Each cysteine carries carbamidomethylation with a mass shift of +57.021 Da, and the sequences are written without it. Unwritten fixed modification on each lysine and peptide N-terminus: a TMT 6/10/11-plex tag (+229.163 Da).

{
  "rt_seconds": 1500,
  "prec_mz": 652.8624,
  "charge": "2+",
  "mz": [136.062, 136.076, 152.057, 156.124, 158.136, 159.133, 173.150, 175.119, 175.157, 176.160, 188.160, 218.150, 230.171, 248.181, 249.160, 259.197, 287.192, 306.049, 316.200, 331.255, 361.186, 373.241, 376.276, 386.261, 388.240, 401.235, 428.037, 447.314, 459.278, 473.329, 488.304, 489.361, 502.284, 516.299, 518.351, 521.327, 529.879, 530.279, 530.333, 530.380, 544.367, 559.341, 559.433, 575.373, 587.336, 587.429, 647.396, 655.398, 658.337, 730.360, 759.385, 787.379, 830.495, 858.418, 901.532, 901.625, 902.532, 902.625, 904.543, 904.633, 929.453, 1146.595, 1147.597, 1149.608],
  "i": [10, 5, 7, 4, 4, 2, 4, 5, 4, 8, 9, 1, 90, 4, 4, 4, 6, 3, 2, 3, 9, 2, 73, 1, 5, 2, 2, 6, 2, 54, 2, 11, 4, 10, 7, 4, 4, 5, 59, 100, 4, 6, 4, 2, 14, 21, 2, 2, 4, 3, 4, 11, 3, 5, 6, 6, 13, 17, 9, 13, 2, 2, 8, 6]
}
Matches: {"GNEQEAAK": "confident, 99%"}
PTMs: only the fixed ones | Chemical formula: C49[13C]8H95N13[15N]2O19 | Error: -2.7 ppm | Bond coverage: 7 of 7 | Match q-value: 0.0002 | Order not fixed by the main ion series: none
Explained peaks: 376.276 y1; 447.314 y2; 518.351 y3; 647.396 y4; 287.192 b1; 401.235 b2; 530.279 b3; 658.337 b4; 787.379 b5; 858.418 b6; 929.453 b7; 259.197 a1; 373.241 a2; 502.284 a3; 759.385 a5; 230.171 tag ion

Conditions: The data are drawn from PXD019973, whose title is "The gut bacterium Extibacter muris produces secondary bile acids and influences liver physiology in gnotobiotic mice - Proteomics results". The material is from Mus musculus. Sample details: material: liver. Proteolysis was carried out with trypsin. The spectra were recorded on Q Exactive HF.